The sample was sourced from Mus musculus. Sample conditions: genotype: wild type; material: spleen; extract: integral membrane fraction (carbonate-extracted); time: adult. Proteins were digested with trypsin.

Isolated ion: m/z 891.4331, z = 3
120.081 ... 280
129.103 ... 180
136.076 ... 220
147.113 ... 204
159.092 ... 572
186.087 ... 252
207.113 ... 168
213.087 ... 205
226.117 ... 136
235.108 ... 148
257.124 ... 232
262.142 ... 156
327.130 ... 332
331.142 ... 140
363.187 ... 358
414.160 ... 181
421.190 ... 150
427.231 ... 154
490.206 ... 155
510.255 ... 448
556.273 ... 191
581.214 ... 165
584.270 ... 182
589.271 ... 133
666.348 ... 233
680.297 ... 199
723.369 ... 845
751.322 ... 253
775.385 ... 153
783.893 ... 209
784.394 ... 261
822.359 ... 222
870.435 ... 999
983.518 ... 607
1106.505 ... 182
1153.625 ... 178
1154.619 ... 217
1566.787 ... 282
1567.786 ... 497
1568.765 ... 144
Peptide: AYWC[+57.0215]VAAGQVPDNSGLLFGGVFTDK - 99%
PTMs: carbamidomethylation on C4 | Precursor error: +1.3 ppm | Intensity explained: 90% | Bond coverage: 15 of 24 | Protein: Macrophage-expressed gene 1 protein (Mpeg1, A1L314) | Position in protein: 459-483 | Observed mass: 2671.277 Da
Peak identities:
imm(F): 120.081
y1-H2O: 129.103
imm(Y): 136.076
y1: 147.113
imm(W): 159.092
internal GQ: 186.087
a2: 207.113
internal PD: 213.087
b2: 235.108
internal AGQ: 257.124
y2: 262.142
internal PDN: 327.130
internal C[+57.0215]VA: 331.142
y3: 363.187
internal PDNS: 414.160
b3: 421.190
y4: 510.255
b4: 581.214
internal PDNSGL: 584.270
y6: 666.348
y7: 723.369
b6: 751.322
y15-NH3^2: 775.385
y15^2: 783.893
y15^2 iso1: 784.394
b7: 822.359
y8: 870.435
y9: 983.518
b10: 1106.505
y11: 1153.625
y11 iso1: 1154.619
y15: 1566.787
y15 iso1: 1567.786